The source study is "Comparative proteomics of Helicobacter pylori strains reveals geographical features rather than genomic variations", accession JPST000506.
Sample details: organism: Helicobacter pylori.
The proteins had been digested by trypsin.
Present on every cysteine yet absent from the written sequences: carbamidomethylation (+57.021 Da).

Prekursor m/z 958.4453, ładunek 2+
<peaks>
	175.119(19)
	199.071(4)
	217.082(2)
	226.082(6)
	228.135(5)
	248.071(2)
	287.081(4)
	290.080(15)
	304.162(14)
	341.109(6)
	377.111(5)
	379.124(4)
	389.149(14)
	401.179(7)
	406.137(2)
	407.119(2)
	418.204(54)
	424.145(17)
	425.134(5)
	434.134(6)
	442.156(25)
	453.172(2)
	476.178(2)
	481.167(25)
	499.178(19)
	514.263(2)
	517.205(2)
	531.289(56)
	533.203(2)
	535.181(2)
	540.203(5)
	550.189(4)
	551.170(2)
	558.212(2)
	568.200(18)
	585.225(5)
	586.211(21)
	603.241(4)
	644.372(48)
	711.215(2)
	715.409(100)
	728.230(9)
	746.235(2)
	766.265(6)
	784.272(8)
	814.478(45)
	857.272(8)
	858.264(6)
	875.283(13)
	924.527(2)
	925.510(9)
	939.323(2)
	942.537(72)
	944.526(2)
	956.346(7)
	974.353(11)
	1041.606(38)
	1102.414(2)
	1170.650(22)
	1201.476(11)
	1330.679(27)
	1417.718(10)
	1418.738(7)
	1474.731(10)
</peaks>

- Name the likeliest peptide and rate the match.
  1. (-17.03)-QNDTGSCEVQVALLNER (prob. 99%)

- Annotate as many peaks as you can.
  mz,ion
175.119,y(1)
304.162,y(2)
418.204,y(3)
531.289,y(4)
644.372,y(5)
715.409,y(6)
814.478,y(7)
942.537,y(8)
1041.606,y(9)
1170.650,y(10)
1330.679,y(11)
1417.718,y(12)
1474.731,y(13)
226.082,b(2)
341.109,b(3)
442.156,b(4)
499.178,b(5)
586.211,b(6)
746.235,b(7)
875.283,b(8)
974.353,b(9)
1102.414,b(10)
1201.476,b(11)
401.179,y(3)-NH3
514.263,y(4)-NH3
924.527,y(8)-H2O
925.510,y(8)-NH3
424.145,b(4)-H2O
425.134,b(4)-NH3
481.167,b(5)-H2O
568.200,b(6)-H2O
728.230,b(7)-H2O
857.272,b(8)-H2O
858.264,b(8)-NH3
956.346,b(9)-H2O
558.212,a(6)
199.071,DT-H2O internal
217.082,DT internal
228.135,VQ internal
248.071,SC internal
290.080,CE internal
377.111,SCE internal
389.149,CEV internal
406.137,TGSC internal
434.134,GSCE internal
476.178,SCEV internal
517.205,CEVQ internal

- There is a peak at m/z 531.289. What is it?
  The m/z 531.289 peak is y(4), meaning the last 4 residues (LNER), charge 1+.

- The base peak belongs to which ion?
  m/z 715.409 = y(6); the last 6 residues (ALLNER), charge 1+.

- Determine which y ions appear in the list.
  y1, y2, y3, y4, y5, y6, y7, y8, y9, y10, y11, y12 and y13.

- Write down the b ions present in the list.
  b2, b3, b4, b5, b6, b7, b8, b9, b10 and b11.